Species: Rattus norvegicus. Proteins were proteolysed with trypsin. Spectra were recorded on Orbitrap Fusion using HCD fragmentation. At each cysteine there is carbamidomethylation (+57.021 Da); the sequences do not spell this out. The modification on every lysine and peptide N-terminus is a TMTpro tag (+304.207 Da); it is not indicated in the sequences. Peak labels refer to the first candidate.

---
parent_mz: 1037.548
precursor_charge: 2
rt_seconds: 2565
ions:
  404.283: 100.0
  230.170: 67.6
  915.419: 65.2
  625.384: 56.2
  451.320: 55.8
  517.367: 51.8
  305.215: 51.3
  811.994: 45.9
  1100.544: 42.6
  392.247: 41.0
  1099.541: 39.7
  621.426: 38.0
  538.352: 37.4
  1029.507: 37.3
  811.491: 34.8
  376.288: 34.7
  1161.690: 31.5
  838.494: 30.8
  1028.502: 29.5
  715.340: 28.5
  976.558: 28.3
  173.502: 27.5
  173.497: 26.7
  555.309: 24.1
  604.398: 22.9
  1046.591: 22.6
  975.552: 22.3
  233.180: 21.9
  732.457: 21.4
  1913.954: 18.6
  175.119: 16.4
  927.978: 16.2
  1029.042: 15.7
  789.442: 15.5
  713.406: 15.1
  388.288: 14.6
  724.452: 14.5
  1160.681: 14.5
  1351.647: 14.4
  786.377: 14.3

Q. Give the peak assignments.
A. 305.22 intact tag, 392.25 b1, 451.32 y1, 538.35 y2, 555.31 b2, 625.38 y3, 715.34 b3, 724.45 y4, 786.38 b4, 838.49 y5, 915.42 b5, 975.55 y6, 1028.50 b6, 1029.04 parent-NH3++, 1029.51 b6 isotope, 1046.59 y7, 1099.54 b7, 1100.54 b7 isotope

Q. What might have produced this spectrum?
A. SYCAEIAHNVSSK, 0.99

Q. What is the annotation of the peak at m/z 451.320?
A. m/z 451.320 corresponds to y1, i.e. the last residue (K), charge 1+.

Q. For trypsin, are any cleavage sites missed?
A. No.

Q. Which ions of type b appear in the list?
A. b1, b2, b3, b4, b5, b6 and b7.